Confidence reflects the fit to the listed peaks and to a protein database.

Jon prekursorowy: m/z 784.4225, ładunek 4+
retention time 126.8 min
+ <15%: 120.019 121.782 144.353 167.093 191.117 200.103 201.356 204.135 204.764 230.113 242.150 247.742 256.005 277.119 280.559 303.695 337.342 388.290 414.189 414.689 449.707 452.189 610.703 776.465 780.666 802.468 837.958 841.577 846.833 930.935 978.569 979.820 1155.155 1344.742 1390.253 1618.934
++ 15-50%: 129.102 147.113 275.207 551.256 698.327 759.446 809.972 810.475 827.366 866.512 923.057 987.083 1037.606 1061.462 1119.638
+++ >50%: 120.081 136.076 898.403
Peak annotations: 147.113 (y1 +K) | 275.207 (y2 +K) | 388.290 (y3 +I) | 776.465 (y6 +PYQ) | 759.446 (y12++) | 1618.934 (y13 +T) | 809.972 (y13++) | 866.512 (y14++ +L) | 923.057 (y15++ +L) | 987.083 (y16++ +Q) | 1037.606 (y17++ +T) | 452.189 (b5) | 551.256 (b6 +V) | 698.327 (b7 +F) | 827.366 (b8 +E) | 414.189 (b8++) | 898.403 (b9 +A) | 449.707 (b9++) | 1061.462 (b10 +Y) | 129.102 (y1-H2O) | 978.569 (y16-NH3++) | 930.935 (b17-NH3++) | 167.093 (a2) | 230.113 (int(TQ)) | 242.150 (int(QL)) | 277.119 (int(FE)) | 120.081 (imm(F)) | 136.076 (imm(Y)) | 810.475 (y13++ isotope)
Call: GHAADVFEAYTQLLTEMVLRLPYQIKK (0.99)
Theoretical neutral mass: 3133.6634 Da | Bond coverage: 15 of 26 | Precursor neutral mass: 3133.661 Da | Order not fixed by the main ion series: G1-D5, E16-L21, P22-Q24

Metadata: Proteins were digested with trypsin. These are HCD spectra acquired on Orbitrap Exploris 480.